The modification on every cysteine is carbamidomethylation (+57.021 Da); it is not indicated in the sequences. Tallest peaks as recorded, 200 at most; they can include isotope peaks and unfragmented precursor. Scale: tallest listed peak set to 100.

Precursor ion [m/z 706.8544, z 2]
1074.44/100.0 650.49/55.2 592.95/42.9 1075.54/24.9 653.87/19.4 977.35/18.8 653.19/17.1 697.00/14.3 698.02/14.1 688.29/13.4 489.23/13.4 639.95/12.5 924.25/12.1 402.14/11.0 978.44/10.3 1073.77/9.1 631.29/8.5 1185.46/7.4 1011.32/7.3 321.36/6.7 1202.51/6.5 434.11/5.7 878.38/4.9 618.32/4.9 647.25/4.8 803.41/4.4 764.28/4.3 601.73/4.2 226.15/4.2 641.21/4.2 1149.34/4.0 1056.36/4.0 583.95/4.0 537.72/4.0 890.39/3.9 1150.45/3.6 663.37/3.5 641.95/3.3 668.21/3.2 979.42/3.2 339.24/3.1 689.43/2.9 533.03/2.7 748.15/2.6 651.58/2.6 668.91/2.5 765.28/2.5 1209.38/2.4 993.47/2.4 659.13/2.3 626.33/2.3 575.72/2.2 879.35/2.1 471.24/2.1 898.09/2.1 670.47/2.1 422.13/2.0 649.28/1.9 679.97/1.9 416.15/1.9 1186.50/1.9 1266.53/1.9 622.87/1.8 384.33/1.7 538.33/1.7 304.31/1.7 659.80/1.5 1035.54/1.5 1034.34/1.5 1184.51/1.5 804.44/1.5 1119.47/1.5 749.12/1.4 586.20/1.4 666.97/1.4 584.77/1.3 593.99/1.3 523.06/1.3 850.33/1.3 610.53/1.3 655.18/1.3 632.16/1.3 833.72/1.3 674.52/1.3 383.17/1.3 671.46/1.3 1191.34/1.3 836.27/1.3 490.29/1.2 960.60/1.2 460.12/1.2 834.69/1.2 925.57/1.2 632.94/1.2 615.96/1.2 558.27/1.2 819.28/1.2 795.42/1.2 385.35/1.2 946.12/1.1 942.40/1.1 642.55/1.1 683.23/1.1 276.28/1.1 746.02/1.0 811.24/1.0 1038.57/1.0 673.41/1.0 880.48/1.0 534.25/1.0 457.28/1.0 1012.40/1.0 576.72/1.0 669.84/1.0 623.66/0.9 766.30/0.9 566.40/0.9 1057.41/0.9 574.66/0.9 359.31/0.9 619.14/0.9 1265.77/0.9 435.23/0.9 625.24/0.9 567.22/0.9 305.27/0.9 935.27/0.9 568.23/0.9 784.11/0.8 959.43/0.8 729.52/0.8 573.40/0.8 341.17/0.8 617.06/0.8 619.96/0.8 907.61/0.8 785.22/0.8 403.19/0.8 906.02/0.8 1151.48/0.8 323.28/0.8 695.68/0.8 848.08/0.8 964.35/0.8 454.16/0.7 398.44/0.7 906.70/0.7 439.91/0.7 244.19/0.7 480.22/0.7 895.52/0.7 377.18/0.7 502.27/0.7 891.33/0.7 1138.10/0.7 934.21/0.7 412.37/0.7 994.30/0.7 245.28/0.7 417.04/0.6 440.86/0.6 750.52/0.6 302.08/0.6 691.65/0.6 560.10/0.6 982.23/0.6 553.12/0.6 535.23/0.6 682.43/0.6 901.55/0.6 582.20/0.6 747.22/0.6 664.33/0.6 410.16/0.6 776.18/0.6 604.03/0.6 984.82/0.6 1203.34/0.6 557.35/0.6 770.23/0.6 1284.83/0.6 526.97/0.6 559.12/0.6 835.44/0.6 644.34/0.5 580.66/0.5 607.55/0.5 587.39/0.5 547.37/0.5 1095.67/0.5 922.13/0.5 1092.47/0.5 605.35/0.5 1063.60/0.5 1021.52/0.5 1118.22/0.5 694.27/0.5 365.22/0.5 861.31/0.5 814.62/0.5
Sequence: IPQPSSGQESPTGK (99%)
Backbone bonds with an ion: 10 of 13; Observed mass: 1411.694 Da
Assignments: y4 = 402.14; y5 +S = 489.23; y6 +E = 618.32; y8 +GQ = 803.41; y9 +S = 890.39; y10 +S = 977.35; y11 +P = 1074.44; y11^2 = 537.72; y12 +Q = 1202.51; y12^2 = 601.73; y13^2 +P = 650.49; b3 +IPQ = 339.24; b9 = 924.25; b10 +S = 1011.32; b12 +PT = 1209.38; y5-H2O = 471.24; y11-H2O = 1056.36; y12-NH3 = 1185.46; y12-H2O^2 = 592.95; b10-H2O = 993.47; y4 13C = 403.19; y5 13C = 490.29; y6 13C = 619.14; y8 13C = 804.44; y9 13C = 891.33; y10 13C = 978.44; b10-H2O 13C = 994.30; b10 13C = 1012.40; y11-H2O 13C = 1057.41; y11 13C = 1075.54; y12-NH3 13C = 1186.50; y12 13C = 1203.34

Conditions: The sample analysed here came from Oryza sativa. Shotgun proteogenomics of undifferentiated cultured rice cells to build a proteome database that maps peptides to the rice genome and finds novel gene features. Tryptic digests were analysed unfractionated or after strong cation exchange or isoelectric focusing fractionation. Conditions of this sample: material: undifferentiated cultured cells; extract: tryptic digest; fraction: SCX fraction 1. The digest was prepared with trypsin. Acquired on LTQ Orbitrap. Expect fragment mass errors of up to 0.5 m/z.